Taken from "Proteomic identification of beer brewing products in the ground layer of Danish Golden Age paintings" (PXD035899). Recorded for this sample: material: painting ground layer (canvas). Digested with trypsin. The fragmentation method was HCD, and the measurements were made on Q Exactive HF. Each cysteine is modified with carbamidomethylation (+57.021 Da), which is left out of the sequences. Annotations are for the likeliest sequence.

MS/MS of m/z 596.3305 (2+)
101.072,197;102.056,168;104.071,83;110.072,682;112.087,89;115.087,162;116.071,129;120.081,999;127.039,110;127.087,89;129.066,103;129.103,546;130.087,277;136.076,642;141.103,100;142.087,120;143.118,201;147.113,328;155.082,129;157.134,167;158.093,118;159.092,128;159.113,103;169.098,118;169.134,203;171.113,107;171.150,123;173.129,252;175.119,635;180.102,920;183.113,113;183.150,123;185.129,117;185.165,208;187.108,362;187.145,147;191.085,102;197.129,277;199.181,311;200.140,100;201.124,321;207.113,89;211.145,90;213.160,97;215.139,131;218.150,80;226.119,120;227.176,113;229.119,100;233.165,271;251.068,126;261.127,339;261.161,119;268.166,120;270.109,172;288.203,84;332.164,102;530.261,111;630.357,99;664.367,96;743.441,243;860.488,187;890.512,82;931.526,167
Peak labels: {"120.08": "imm. F", "129.10": "y1-H2O", "130.09": "y1-NH3", "147.11": "y1", "197.13": "b2-CH4SO", "200.14": "y2-H2O", "201.12": "y2-NH3", "218.15": "y2", "261.13": "b2", "268.17": "b3-CH4SO", "332.16": "b3", "530.26": "int(PVFAD)", "664.37": "y6", "860.49": "y8", "931.53": "y9"}
Assignment: IM(ox)APVFADLAK
Posterior probability: 99%
Modified residues: oxidation on M2 | Calculated monoisotopic mass: 1190.6369 Da | Matched intensity: 30% | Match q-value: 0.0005 | Residues the ladder does not order: I1-M2, P4-V5, F6-L9